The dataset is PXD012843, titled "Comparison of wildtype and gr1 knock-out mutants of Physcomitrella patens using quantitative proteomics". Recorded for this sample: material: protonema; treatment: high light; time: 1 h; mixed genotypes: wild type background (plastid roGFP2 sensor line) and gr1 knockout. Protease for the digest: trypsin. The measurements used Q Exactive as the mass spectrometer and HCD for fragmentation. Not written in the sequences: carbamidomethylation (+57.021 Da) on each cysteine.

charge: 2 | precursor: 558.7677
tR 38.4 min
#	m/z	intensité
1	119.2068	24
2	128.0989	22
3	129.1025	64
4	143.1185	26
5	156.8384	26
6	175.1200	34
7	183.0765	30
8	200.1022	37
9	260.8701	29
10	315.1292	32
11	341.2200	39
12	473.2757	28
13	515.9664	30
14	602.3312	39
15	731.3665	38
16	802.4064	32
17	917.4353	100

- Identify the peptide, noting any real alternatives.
  * AQDAEEGIQR - 0.99

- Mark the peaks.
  {"175.1200": "y1", "183.0765": "b2-NH3", "200.1022": "b2", "315.1292": "b3", "473.2757": "y4", "602.3312": "y5", "731.3665": "y6", "802.4064": "y7", "917.4353": "y8"}

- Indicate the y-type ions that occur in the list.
  y1, y4, y5, y6, y7 and y8.

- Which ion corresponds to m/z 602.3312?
  At m/z 602.3312 the ion is y5, which denotes the last 5 residues (EGIQR), charge 1+.

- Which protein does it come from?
  26S proteasome non-ATPase regulatory subunit 2 homolog (LOC112272641, A0A2K1IZ44), residues 65 to 74.